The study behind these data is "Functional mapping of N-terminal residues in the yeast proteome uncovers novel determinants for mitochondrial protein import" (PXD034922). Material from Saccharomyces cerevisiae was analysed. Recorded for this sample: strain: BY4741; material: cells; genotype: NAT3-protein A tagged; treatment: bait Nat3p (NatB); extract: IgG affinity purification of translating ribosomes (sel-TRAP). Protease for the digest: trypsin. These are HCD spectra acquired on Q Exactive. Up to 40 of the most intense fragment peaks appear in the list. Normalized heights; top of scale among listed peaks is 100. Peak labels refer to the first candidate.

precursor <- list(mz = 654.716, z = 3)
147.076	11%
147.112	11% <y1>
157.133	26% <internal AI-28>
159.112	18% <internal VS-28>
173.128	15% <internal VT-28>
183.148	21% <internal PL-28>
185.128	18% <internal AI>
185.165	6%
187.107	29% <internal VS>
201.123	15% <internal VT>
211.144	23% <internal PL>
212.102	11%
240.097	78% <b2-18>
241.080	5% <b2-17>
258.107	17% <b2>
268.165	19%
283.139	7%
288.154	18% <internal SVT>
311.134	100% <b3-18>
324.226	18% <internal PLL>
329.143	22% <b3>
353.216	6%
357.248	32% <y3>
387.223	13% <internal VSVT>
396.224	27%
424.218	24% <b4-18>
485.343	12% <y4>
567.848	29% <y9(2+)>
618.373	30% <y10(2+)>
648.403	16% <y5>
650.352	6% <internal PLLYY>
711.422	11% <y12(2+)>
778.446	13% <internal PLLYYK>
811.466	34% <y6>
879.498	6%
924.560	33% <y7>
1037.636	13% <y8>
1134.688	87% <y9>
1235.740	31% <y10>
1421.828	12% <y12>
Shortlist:
#1 EQAIVSVTPLLYYKPIK (0.99)
Monoisotopic mass: 1961.1238 Da
Intensity explained: 90%
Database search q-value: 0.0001
Protein match: 3-hydroxy-3-methylglutaryl-coenzyme A reductase 1 (HMG1, P12683)
Residues: 459-475
Protein's organism: Saccharomyces cerevisiae
Order not shown by the fragments: E1-Q2, I4-V5, S6-V7, P15-I16